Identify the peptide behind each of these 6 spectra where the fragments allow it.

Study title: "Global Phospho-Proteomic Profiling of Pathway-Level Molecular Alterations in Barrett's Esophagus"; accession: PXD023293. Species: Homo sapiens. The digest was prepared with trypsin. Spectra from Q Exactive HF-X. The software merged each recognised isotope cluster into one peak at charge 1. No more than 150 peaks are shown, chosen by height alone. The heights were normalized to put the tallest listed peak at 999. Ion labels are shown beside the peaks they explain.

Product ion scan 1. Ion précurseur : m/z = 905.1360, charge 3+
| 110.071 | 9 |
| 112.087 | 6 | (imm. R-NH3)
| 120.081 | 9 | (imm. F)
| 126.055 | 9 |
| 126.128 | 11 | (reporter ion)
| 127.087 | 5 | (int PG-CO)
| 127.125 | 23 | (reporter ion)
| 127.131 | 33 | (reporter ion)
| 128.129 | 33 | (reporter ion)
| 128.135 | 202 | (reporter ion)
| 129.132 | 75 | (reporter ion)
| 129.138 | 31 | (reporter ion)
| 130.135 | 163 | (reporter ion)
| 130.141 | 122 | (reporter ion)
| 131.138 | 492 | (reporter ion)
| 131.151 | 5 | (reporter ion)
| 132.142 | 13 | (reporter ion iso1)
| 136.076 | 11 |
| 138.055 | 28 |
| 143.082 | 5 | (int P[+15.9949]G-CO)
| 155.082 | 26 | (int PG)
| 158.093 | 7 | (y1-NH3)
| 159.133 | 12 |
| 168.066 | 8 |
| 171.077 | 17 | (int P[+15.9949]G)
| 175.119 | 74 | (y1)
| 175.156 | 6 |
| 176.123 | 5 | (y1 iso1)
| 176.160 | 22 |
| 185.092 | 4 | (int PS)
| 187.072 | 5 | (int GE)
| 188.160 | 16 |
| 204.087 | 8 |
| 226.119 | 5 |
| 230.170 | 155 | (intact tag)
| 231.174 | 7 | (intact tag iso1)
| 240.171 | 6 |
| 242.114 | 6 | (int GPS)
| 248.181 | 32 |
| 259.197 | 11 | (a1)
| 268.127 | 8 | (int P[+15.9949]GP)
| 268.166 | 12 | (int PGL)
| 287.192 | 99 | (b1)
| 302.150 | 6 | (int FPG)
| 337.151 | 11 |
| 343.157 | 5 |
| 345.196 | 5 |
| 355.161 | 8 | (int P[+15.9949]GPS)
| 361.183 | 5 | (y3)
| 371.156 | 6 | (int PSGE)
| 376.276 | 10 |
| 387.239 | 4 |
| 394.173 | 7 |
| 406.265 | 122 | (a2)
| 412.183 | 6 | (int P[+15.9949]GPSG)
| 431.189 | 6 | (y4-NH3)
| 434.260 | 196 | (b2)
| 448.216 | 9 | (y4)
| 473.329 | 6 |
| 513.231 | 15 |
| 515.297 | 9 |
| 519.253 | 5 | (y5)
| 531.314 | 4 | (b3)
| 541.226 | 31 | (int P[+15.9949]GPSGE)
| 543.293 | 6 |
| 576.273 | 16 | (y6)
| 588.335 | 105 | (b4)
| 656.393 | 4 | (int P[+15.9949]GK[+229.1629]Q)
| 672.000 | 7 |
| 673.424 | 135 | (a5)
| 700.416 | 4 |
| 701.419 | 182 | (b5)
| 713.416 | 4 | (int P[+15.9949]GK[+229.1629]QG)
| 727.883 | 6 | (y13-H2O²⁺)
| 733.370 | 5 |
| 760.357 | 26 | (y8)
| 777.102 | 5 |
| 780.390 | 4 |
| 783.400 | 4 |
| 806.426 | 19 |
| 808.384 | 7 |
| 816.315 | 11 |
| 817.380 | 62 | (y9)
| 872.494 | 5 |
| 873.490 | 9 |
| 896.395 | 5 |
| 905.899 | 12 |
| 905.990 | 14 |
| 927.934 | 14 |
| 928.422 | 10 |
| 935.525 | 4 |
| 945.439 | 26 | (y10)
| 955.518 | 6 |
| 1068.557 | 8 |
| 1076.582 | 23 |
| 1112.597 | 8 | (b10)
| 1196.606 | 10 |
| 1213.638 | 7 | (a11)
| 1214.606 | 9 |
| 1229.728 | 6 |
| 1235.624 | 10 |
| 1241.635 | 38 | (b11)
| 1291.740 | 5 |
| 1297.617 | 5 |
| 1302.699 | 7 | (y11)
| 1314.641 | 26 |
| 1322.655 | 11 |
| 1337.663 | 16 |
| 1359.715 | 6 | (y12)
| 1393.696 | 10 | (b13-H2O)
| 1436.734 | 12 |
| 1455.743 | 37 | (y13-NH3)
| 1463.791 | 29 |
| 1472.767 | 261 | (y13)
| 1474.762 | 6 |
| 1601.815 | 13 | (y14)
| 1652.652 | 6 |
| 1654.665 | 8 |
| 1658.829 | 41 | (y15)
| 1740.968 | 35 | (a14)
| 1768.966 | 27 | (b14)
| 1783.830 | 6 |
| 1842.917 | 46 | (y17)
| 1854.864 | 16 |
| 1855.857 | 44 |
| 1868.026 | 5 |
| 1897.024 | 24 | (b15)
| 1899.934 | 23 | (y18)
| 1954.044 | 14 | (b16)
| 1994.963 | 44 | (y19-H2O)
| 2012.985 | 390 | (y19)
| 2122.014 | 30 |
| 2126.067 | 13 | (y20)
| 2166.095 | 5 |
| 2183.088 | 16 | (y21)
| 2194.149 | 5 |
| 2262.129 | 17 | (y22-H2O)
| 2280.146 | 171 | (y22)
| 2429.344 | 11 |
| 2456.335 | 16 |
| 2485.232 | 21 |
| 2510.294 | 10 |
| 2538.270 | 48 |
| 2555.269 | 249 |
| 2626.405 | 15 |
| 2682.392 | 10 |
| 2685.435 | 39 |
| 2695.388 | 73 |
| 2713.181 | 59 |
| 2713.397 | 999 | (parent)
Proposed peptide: [+229.1629]-GFPGLP[+15.9949]GPSGEP[+15.9949]GK[+229.1629]QGPSGASGER [75%]

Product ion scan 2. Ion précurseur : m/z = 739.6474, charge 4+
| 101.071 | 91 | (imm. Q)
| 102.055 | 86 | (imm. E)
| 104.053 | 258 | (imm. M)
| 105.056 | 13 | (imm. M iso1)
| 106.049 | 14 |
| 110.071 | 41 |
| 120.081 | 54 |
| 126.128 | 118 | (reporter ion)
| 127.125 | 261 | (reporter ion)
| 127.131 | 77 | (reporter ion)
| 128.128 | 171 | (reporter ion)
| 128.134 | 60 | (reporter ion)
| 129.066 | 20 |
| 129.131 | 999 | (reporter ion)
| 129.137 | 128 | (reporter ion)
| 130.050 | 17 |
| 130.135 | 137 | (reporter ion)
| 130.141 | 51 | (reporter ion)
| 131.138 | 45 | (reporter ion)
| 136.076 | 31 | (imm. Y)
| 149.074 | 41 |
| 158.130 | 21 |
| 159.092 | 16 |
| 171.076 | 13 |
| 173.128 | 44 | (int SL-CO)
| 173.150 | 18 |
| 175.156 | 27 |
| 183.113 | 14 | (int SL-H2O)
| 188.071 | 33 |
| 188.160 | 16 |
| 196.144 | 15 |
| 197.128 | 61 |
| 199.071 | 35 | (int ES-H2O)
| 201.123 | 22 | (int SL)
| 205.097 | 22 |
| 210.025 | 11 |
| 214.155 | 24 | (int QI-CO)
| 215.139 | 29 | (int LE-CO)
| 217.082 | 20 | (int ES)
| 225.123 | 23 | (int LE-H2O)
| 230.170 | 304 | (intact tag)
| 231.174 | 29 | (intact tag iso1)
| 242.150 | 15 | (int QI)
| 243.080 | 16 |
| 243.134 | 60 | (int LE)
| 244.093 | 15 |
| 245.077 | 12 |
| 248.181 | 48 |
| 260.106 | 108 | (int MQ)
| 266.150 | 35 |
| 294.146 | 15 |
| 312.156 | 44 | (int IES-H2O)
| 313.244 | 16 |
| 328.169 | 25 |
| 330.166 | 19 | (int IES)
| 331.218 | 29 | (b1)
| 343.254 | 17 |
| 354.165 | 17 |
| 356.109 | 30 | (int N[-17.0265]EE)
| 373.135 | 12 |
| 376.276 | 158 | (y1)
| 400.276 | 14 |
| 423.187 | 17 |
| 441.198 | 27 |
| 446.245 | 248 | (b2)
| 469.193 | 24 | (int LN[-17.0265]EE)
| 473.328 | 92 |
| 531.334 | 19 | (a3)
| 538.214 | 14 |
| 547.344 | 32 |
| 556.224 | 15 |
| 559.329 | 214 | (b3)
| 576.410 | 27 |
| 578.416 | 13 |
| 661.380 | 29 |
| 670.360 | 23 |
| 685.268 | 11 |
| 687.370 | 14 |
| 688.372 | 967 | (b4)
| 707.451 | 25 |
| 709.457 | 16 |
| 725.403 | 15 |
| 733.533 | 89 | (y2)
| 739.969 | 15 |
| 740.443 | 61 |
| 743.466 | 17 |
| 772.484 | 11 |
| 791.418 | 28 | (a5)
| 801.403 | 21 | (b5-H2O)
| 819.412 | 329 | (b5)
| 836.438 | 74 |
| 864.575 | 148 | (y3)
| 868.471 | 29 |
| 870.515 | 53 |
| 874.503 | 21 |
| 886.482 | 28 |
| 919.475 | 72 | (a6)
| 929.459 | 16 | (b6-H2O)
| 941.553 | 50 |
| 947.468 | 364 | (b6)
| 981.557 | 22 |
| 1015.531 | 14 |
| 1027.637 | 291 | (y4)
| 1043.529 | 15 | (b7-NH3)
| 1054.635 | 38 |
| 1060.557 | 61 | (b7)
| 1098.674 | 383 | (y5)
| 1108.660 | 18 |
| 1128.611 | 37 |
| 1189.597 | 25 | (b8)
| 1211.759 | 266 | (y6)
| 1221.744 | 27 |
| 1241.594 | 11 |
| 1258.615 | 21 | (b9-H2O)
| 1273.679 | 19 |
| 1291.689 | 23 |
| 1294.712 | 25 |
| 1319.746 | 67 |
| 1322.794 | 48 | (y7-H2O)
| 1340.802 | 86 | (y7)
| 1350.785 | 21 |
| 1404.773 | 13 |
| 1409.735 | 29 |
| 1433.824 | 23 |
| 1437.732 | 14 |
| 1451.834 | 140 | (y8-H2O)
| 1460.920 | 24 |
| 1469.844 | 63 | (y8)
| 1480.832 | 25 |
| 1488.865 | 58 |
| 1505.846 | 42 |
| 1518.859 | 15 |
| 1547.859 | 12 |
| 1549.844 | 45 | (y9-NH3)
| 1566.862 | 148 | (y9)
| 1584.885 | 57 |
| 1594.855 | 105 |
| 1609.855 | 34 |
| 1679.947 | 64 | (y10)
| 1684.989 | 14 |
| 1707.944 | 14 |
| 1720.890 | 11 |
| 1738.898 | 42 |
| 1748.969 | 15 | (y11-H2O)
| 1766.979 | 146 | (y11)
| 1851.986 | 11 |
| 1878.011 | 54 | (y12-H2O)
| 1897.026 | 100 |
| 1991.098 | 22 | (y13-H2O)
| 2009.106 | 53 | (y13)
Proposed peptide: [+229.1629]-TDLEMQIESLN[-17.0265]EELAYMK[+229.1629]K[+229.1629] [75%]

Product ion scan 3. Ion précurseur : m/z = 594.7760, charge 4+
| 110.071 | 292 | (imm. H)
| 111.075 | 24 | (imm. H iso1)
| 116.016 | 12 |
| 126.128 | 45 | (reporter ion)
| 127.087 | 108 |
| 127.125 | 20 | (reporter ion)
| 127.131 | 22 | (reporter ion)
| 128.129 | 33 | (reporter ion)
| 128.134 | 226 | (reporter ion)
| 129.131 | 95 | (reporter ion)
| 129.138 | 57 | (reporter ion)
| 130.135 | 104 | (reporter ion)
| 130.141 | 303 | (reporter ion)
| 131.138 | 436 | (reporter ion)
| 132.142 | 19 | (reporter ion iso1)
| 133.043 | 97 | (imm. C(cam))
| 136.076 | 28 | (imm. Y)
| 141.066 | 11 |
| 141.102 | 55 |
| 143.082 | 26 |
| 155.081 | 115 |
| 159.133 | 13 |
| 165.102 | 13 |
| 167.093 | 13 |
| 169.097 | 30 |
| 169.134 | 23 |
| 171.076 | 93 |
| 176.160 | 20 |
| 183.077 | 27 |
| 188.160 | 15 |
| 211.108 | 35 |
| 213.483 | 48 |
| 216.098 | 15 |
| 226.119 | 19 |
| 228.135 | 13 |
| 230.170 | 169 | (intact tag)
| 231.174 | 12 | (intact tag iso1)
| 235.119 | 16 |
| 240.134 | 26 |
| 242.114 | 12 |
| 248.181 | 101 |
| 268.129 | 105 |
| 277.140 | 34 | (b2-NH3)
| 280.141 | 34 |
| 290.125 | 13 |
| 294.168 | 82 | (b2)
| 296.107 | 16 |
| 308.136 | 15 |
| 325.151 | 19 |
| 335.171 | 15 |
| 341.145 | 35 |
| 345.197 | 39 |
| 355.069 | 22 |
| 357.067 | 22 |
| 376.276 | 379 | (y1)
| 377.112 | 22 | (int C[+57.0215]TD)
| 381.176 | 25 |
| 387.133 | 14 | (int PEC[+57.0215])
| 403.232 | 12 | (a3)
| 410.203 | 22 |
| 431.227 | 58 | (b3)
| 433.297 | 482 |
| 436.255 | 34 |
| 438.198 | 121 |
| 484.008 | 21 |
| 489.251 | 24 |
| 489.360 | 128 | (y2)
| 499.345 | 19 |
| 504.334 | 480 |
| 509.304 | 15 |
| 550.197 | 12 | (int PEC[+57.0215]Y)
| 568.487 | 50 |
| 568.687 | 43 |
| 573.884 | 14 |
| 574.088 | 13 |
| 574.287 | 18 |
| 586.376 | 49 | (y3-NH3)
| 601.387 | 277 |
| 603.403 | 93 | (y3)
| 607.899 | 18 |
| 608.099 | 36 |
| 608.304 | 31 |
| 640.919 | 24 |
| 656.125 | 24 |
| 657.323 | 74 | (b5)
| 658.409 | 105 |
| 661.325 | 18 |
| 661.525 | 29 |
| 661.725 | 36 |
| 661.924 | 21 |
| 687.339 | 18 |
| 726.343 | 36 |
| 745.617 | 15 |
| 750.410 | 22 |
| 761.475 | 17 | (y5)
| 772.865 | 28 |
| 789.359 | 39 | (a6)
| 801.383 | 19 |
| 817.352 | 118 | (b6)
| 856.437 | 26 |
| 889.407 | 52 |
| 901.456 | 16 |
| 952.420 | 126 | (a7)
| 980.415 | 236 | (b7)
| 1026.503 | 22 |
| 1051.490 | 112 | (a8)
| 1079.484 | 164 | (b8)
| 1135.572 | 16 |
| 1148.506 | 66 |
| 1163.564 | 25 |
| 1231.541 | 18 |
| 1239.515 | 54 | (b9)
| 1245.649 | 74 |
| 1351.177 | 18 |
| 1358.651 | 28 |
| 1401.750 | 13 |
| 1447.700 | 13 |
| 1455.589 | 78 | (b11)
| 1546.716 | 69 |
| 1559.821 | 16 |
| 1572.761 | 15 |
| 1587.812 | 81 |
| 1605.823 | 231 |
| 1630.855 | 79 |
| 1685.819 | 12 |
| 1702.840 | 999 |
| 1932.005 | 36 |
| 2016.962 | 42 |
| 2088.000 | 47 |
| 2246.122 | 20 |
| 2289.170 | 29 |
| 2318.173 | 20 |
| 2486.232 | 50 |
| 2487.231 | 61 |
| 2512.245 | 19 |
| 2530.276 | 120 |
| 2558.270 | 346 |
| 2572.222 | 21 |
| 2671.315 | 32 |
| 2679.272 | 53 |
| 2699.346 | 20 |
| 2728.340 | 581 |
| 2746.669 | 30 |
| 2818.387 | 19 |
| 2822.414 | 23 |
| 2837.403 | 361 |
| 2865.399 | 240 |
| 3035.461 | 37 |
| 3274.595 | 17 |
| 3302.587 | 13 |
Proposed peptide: HRHPEC[+57.0215]YVC[+57.0215]TDC[+57.0215]GTNLK[+229.1629] [99%]
Error: -1.0 ppm | Backbone bonds with an ion: 12 of 16

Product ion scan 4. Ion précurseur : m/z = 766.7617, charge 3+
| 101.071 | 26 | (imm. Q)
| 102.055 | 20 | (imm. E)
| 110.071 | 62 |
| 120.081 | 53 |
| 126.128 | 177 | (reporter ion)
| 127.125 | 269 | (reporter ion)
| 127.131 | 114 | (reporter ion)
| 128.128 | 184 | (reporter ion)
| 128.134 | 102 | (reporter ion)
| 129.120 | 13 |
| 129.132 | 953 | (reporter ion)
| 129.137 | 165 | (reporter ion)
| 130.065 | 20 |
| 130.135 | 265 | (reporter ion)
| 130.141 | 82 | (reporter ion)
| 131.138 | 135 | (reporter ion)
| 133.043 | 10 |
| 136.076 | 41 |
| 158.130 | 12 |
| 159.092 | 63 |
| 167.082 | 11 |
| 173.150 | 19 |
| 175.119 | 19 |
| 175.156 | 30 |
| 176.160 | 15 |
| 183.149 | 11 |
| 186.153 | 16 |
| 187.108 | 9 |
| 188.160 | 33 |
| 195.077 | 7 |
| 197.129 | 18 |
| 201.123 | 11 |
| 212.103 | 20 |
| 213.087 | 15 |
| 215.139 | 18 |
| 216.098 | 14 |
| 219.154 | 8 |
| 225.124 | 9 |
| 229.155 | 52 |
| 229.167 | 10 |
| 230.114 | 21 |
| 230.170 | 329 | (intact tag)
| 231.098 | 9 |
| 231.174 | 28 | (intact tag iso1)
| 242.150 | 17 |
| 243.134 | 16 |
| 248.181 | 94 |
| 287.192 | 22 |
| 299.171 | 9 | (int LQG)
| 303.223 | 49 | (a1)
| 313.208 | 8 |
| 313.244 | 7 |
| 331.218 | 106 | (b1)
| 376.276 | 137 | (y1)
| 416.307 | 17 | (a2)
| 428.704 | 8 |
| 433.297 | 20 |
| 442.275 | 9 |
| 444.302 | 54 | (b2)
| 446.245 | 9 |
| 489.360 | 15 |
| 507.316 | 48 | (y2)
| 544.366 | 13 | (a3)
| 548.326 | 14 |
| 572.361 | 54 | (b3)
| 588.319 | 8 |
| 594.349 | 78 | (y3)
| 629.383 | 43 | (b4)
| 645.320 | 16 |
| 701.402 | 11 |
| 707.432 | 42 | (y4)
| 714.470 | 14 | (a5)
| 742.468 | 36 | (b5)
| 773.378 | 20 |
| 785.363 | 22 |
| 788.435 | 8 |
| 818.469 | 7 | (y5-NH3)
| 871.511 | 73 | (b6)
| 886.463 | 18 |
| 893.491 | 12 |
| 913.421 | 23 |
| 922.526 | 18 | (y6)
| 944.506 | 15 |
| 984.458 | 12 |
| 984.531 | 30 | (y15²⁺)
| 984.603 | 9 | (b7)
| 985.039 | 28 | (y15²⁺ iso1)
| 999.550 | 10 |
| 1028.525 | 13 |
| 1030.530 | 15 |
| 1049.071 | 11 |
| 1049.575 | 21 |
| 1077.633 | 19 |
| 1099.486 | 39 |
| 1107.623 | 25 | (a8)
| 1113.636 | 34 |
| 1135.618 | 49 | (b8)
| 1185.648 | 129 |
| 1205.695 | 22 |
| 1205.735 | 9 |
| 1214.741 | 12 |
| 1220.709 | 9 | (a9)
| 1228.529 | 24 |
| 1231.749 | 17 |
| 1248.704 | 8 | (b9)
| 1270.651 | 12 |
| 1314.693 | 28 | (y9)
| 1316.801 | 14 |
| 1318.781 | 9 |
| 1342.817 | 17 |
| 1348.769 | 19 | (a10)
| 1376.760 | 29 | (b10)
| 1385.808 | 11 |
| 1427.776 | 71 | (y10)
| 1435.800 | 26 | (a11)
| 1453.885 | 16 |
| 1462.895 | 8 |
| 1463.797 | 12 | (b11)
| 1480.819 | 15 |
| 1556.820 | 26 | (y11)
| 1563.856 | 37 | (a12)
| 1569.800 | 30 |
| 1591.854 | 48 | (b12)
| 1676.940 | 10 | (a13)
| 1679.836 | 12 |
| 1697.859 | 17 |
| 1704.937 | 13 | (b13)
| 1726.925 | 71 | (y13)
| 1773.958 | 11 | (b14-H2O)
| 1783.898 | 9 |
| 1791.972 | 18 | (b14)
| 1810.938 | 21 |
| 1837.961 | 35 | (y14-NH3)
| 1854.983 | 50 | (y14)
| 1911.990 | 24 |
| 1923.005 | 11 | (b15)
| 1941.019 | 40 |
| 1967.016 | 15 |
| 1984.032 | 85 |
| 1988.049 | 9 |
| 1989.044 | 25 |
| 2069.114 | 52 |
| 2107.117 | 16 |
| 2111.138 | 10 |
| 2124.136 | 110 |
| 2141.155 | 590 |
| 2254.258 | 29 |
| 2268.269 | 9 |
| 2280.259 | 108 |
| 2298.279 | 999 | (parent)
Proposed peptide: [+229.1629]-TLQGLEIELQSQLSMK[+229.1629] plus a sodium ion in place of a proton (+21.982 Da), site not determined [80%]; alternatively [+229.1629]-TIQGLEIELQSQLSMK[+229.1629] plus a sodium ion in place of a proton (+21.982 Da), site not determined [10%]
The sequence fits with Ile and with Leu.

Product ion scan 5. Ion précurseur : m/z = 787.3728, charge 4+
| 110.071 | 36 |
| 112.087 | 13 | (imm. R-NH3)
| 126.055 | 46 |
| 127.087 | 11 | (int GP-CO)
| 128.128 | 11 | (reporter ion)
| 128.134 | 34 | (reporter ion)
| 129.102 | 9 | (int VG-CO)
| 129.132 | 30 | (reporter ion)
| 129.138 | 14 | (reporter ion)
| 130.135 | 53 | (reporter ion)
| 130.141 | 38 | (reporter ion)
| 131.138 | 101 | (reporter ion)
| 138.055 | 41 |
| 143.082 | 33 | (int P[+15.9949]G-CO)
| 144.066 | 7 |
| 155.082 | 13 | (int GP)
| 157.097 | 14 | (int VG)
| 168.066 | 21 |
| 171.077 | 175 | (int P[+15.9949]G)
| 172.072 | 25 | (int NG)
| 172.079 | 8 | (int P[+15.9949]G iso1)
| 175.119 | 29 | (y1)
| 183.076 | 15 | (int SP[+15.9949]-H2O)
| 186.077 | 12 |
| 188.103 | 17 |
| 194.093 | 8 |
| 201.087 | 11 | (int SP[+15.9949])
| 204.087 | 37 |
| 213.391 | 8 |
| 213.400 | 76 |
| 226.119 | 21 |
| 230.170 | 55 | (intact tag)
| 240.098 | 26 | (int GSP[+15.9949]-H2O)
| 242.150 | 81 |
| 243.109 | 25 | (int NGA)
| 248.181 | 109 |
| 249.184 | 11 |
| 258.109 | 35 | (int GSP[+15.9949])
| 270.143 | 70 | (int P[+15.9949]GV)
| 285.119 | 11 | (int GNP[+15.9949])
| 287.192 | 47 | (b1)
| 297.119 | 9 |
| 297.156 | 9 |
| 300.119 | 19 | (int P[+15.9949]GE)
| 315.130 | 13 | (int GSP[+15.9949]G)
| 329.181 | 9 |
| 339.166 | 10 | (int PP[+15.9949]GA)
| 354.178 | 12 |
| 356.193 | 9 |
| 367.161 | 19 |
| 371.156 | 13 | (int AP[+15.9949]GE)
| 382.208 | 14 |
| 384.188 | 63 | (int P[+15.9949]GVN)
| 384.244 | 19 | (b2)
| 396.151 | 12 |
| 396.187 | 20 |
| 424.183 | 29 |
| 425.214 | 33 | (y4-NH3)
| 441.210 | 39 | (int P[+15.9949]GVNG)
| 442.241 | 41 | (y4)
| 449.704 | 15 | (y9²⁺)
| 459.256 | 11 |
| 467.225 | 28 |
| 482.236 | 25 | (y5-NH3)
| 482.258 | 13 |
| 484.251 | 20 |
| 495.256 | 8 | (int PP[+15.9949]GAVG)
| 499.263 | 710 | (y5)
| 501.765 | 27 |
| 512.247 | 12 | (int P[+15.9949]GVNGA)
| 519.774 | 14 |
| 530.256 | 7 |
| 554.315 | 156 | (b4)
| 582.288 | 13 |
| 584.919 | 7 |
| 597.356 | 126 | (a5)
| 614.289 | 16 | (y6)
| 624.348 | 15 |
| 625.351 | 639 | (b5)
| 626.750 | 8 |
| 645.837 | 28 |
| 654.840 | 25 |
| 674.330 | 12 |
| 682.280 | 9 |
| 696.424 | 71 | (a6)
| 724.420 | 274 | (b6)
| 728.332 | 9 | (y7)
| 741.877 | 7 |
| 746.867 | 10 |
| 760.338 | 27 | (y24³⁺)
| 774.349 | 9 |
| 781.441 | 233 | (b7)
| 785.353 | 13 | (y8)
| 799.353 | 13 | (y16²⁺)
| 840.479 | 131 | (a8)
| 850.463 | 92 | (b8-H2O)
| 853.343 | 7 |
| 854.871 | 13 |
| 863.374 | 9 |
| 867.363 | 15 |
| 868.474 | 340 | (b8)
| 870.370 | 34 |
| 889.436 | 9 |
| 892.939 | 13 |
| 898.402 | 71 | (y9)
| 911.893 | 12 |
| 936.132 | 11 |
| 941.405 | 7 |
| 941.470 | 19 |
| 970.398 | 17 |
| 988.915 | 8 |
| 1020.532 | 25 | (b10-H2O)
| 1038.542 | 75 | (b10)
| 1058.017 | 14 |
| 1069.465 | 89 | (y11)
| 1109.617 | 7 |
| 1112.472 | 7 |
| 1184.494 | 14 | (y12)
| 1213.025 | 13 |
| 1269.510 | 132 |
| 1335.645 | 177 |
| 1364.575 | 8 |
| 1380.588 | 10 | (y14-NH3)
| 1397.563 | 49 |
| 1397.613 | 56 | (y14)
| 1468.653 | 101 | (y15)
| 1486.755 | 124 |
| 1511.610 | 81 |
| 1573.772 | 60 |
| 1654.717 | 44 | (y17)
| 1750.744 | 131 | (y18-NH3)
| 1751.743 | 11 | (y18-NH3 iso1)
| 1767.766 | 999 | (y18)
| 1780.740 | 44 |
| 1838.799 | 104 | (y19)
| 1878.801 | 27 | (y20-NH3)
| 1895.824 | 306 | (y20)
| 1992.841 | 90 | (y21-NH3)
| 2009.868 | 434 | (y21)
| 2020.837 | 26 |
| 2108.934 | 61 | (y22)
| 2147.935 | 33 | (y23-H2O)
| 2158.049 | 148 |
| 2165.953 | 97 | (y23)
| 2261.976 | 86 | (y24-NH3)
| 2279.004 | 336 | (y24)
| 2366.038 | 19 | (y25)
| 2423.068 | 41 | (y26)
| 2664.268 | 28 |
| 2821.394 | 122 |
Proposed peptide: [+229.1629]-GPP[+15.9949]GAVGSP[+15.9949]GVNGAP[+15.9949]GEAGRDGNP[+15.9949]GNDGPP[+15.9949]GR [70%]

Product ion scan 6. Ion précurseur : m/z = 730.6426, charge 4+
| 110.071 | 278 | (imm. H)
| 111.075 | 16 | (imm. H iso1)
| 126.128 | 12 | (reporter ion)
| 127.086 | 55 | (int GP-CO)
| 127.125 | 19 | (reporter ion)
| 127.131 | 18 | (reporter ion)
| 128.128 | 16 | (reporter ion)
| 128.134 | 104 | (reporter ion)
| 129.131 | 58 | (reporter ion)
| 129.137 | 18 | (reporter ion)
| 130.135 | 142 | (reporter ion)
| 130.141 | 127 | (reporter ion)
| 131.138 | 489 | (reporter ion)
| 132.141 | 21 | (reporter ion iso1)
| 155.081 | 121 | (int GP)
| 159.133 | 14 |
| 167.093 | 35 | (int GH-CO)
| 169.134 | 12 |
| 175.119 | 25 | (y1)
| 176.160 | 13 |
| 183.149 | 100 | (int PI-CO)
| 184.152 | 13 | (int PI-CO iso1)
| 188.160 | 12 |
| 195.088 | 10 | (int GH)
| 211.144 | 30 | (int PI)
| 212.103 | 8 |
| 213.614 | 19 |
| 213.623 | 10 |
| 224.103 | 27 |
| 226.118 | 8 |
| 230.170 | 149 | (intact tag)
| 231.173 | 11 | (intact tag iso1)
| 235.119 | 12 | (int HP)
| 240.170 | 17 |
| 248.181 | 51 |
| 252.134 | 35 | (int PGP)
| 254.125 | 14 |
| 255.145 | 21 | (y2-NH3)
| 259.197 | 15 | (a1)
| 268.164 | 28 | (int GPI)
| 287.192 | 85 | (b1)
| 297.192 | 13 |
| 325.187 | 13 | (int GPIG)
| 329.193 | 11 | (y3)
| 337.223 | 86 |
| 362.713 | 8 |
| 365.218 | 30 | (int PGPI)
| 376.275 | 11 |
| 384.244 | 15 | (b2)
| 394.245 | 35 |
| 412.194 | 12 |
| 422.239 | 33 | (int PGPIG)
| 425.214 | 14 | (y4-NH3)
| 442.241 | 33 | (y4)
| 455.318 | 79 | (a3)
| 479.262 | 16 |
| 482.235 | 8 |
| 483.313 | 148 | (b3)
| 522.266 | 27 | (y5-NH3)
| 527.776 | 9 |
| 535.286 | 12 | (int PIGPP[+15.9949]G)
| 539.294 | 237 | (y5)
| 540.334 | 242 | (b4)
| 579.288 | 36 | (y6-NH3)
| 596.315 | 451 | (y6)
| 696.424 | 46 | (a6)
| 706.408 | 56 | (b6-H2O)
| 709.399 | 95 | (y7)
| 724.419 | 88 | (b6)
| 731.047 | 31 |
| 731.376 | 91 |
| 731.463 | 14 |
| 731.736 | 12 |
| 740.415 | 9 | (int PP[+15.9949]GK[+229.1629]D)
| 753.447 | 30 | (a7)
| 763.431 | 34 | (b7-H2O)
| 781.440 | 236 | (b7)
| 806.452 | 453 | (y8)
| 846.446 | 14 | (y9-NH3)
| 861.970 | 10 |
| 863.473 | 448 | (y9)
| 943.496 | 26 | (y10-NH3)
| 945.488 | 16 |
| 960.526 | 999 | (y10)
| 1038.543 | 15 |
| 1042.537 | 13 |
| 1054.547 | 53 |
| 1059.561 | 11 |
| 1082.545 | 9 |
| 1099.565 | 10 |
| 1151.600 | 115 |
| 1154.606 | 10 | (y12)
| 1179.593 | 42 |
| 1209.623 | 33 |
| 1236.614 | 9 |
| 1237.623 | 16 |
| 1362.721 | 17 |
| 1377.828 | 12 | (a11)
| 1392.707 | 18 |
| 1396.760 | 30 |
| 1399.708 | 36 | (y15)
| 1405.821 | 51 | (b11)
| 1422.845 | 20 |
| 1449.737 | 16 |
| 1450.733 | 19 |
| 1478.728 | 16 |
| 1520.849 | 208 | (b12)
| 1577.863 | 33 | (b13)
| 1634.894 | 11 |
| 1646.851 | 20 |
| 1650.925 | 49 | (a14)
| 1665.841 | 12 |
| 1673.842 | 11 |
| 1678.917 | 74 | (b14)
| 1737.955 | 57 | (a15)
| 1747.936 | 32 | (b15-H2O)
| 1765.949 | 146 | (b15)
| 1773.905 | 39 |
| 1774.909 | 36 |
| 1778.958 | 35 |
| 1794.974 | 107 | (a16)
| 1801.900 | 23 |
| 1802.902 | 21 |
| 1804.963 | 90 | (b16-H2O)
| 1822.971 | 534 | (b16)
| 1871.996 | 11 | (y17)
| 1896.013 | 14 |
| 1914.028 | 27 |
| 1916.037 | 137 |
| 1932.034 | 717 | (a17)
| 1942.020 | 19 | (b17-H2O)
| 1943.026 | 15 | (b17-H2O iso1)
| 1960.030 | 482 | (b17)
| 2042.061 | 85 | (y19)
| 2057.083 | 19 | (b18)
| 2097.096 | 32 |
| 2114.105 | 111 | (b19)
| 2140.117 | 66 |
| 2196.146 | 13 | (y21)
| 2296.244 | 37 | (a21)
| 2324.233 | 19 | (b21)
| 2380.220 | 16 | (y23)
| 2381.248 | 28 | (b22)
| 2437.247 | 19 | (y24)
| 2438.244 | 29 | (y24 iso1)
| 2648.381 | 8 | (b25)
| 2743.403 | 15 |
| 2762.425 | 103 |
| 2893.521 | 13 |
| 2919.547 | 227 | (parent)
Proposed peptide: [+229.1629]-GPVGPSGPP[+15.9949]GK[+229.1629]DGTSGHPGPIGPP[+15.9949]GPR [70%]